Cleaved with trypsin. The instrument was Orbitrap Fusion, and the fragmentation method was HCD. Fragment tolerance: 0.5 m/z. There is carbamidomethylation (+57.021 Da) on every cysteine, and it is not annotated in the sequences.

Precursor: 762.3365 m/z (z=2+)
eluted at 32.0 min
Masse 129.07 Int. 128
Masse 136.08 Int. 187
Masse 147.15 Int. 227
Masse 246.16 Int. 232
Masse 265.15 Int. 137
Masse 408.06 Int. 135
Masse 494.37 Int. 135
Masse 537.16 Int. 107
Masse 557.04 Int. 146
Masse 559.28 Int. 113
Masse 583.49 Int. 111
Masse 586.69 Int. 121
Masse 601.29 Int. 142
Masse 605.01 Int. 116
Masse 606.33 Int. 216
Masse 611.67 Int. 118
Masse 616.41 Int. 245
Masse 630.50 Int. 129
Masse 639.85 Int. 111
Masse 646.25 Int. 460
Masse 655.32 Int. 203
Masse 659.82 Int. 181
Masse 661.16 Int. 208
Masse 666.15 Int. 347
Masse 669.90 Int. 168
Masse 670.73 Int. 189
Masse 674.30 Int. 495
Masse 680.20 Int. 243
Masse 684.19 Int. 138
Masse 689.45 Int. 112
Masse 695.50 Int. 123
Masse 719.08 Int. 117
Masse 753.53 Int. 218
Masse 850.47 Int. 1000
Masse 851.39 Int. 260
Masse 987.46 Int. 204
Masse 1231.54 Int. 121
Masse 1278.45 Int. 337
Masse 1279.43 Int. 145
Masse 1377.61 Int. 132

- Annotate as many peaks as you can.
  850.47: y7, 674.30: b5, 646.25: a5, 666.15: y5, 1278.45: b10, 851.39: y7 isotope, 616.41: y10++, 246.16: y2, 147.15: y1, 987.46: y8, 1279.43: b10 isotope, 265.15: a2, 494.37: y8++, 408.06: b3, 1377.61: b11, 129.07: y1-H2O, 1231.54: y10, 689.45: b11++, 639.85: b10++, 537.16: b4

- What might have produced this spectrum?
  YEDEHPSYQEVK
Confidence in the match: 0.99

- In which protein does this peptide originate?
  Leucine-rich repeat-containing protein 7 (LRRC7, Q96NW7), residues 1172 to 1183.

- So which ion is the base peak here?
  Ion: y7. m/z: 850.47. Corresponds to the last 7 residues (PSYQEVK), charge 1+.